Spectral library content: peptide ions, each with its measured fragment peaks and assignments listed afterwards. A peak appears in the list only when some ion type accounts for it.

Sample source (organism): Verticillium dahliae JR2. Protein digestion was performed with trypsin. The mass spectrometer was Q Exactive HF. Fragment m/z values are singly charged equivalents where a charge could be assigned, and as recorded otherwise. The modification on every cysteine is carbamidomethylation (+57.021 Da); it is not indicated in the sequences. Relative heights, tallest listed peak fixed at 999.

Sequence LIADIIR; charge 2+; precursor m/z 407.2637
x=86.10 y=999 immonium L/I
x=175.12 y=162 y1+
x=199.18 y=703 a2+
x=227.18 y=98 b2+
x=271.18 y=31 y2-NH3+
x=300.15 y=70 internal IAD
x=401.29 y=267 y3+
x=516.31 y=31 y4+
x=587.35 y=750 y5+
x=700.43 y=38 y6+
ID confidence: 95%

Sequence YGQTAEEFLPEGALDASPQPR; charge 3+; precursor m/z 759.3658
x=175.12 y=74 y1+
x=185.09 y=44 internal SP
x=193.10 y=40 a2+
x=199.11 y=117 internal PE-CO
x=201.09 y=23 internal AE
x=201.12 y=52 internal LD-CO
x=226.12 y=65 internal PQ
x=227.10 y=241 internal PE
x=229.12 y=61 internal LD
x=255.14 y=73 y2-NH3+
x=272.17 y=161 y2+
x=284.12 y=373 internal PEG
x=301.15 y=22 internal QTA
x=349.15 y=76 b3+
x=355.16 y=185 internal PEGA
x=431.18 y=22 internal TAEE
x=432.19 y=22 b4-H2O+
x=468.24 y=51 internal PEGAL
x=480.26 y=23 y4-NH3+
x=497.28 y=594 y4+
x=583.28 y=196 internal PEGALD
x=584.32 y=508 y5+
x=610.31 y=41 y12-H2O++
x=655.35 y=667 y6+
x=675.85 y=44 y13++
x=752.36 y=39 y7-H2O+
x=753.36 y=51 prec-H2O+++
x=761.31 y=44 b7-H2O+
x=762.30 y=39 b7-NH3+
x=770.38 y=999 y7+
x=779.32 y=77 b7+
x=883.47 y=384 y8+
x=908.38 y=99 b8-H2O+
x=926.38 y=123 b8+
x=937.49 y=42 y9-NH3+
x=954.50 y=67 y9+
x=1011.52 y=344 y10+
x=1021.46 y=152 b9-H2O+
x=1039.48 y=254 b9+
x=1140.57 y=89 y11+
x=1237.62 y=702 y12+
x=1393.62 y=22 b13+
ID confidence: 99%

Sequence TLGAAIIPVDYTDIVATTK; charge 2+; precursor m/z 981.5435
x=187.14 y=66 a2+
x=197.13 y=27 b2-H2O+
x=200.10 y=49 internal GAA
x=215.14 y=54 b2+
x=242.15 y=25 internal LGA
x=254.15 y=21 b3-H2O+
x=272.16 y=90 b3+
x=312.16 y=31 internal PVD
x=313.19 y=143 internal LGAA
x=315.20 y=21 a4+
x=325.19 y=81 b4-H2O+
x=343.20 y=74 b4+
x=386.24 y=46 a5+
x=396.22 y=413 b5-H2O+
x=414.23 y=257 b5+
x=420.25 y=48 y4+
x=499.33 y=118 a6+
x=509.31 y=318 b6-H2O+
x=519.31 y=78 y5+
x=527.32 y=250 b6+
x=622.39 y=63 b7-H2O+
x=632.40 y=47 y6+
x=640.40 y=41 b7+
x=691.29 y=116 internal PVDYTD
x=747.43 y=26 y7+
x=848.47 y=25 y8+
x=1011.53 y=52 y9+
x=1126.55 y=48 y10+
x=1304.67 y=60 y12-H2O+
x=1322.68 y=999 y12+
x=1435.77 y=230 y13+
x=1548.84 y=40 y14+
x=1619.88 y=35 y15+
ID confidence: 99%